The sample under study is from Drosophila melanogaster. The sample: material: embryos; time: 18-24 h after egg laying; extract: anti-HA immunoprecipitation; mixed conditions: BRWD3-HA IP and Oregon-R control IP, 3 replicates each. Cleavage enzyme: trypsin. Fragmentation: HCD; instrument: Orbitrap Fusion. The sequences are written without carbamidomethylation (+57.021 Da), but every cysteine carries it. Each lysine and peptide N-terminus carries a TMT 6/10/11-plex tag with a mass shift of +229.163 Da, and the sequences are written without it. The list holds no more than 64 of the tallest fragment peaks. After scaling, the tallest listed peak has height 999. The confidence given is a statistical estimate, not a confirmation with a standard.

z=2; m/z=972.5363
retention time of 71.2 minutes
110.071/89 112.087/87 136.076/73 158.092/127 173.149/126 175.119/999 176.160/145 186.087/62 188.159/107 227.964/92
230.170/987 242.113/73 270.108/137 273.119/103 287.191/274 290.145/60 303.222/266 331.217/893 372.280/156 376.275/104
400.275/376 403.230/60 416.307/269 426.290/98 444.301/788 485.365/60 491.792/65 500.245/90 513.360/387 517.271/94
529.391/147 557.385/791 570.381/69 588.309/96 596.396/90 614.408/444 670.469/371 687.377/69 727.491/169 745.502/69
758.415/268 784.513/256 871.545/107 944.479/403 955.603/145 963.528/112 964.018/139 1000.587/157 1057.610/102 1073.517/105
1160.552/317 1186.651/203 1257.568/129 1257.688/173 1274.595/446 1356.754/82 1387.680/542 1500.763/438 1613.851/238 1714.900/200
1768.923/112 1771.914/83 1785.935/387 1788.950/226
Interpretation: TILLNSEGEAVANLDR
Certainty: secure
PTMs: only the fixed ones | Precursor error: +2.8 ppm | Explained intensity: 71% | Bonds covered: 15 of 15 | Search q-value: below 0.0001 | Species: Drosophila melanogaster | Measured neutral mass: 1943.058 Da
Peak assignments: 175.119 [y1], 290.145 [y2], 403.230 [y3], 517.271 [y4], 588.309 [y5], 687.377 [y6], 758.415 [y7], 944.479 [y9], 1073.517 [y10], 1160.552 [y11], 1274.595 [y12], 1387.680 [y13], 1500.763 [y14], 1613.851 [y15], 331.217 [b1], 444.301 [b2], 557.385 [b3], 670.469 [b4], 784.513 [b5], 871.545 [b6], 1000.587 [b7], 1057.610 [b8], 1186.651 [b9], 1257.688 [b10], 1356.754 [b11], 158.092 [y1-NH3], 273.119 [y2-NH3], 500.245 [y4-NH3], 1257.568 [y12-NH3], 426.290 [b2-H2O], 303.222 [a1], 416.307 [a2], 529.391 [a3], 963.528 [p-H2O++], 964.018 [p-NH3++], 186.087 [AN internal], 112.087 [immonium R-NH3], 230.170 [cleaved tag]